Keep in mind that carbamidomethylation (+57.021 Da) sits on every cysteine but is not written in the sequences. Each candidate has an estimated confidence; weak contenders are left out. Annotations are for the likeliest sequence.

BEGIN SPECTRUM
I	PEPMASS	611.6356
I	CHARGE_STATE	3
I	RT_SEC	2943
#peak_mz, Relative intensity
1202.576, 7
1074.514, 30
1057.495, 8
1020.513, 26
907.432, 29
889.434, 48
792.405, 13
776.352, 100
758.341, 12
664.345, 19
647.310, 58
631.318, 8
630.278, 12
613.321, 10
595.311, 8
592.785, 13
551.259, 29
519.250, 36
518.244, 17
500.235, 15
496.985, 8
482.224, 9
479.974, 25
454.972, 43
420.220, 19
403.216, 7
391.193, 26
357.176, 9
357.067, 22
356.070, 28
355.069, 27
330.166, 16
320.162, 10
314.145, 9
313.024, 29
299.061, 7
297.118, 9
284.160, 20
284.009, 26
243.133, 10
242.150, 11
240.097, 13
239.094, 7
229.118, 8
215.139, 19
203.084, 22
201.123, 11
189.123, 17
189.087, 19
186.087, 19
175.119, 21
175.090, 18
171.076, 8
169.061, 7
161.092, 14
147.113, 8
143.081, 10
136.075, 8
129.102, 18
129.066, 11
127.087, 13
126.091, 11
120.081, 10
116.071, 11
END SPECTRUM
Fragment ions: y1 175.119 | y3 391.193 | y4 519.250 | y5 647.310 | y6 776.352 | y7 889.434 | y9 1074.514 | y10 1202.576 | b2 189.087 | b4 403.216 | b5 518.244 | y5-NH3 630.278 | y6-H2O 758.341 | y9-NH3 1057.495 | y10-H2O++ 592.785 | b2-H2O 171.076 | b3-H2O 284.160 | b5-H2O 500.235 | b6-H2O 613.321 | a2 161.092 | internal-QG 186.087 | internal-DI-CO 201.123 | internal-TL 215.139 | internal-DI 229.118 | internal-IQ 242.150 | internal-IE 243.133 | internal-QGQ 314.145 | internal-LTD 330.166 | internal-DIQ 357.176
Assignment: STLTDIQGQIEQQSER (99%)
PTMs: none; Elemental formula: C74H125N23O31; Share of listed intensity explained: 51%; Protein match: Beta-taxilin (TXLNB, Q8N3L3); Location: 252-267; Measured neutral mass: 1831.885 Da; Residues the ladder does not order: S1-T2, L3-T4, G8-Q9, S14-E15

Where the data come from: Source species: Homo sapiens. Peptide fragmentation: HCD.